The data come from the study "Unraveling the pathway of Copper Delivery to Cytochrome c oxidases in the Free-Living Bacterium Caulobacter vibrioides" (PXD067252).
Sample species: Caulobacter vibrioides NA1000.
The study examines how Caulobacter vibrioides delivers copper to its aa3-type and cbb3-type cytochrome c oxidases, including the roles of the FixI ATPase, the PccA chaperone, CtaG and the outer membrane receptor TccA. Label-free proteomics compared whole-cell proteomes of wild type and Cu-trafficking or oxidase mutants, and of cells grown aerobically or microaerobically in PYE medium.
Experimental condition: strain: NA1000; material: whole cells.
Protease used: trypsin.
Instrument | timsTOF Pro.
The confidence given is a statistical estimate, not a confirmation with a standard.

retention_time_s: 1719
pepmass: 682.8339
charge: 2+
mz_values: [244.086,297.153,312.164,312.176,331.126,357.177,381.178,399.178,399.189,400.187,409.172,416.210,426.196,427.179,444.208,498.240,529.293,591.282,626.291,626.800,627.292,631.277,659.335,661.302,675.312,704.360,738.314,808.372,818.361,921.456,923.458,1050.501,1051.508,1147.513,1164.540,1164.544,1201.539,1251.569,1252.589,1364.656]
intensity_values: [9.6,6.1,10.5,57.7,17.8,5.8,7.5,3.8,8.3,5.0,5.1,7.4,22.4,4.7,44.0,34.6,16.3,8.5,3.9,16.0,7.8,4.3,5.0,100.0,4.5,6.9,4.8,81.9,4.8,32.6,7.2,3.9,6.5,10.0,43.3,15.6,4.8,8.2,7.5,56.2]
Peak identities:
mz,ion
312.176,y2
498.240,y4
661.302,y5
808.372,y6
921.456,y7
1050.501,y8
1164.544,y9
1251.569,y10
626.291,y10 2+
444.208,b4
704.360,b6
1147.513,y9-NH3
297.153,b3-H2O
426.196,b4-H2O
427.179,b4-NH3
416.210,a4
1364.656,p
331.126,internal SNE
357.177,internal NEL
Candidates:
1. ISNELFYADHR (confident)
PTMs: none | Calculated mass: 1363.6521 Da | Protein match: DUF4198 domain-containing protein (CCNA_03157, A0A0H3CE32) | Protein positions: 54-64 | Taxon: Caulobacter vibrioides | Order not fixed by the main ion series: A8-D9, H10-R11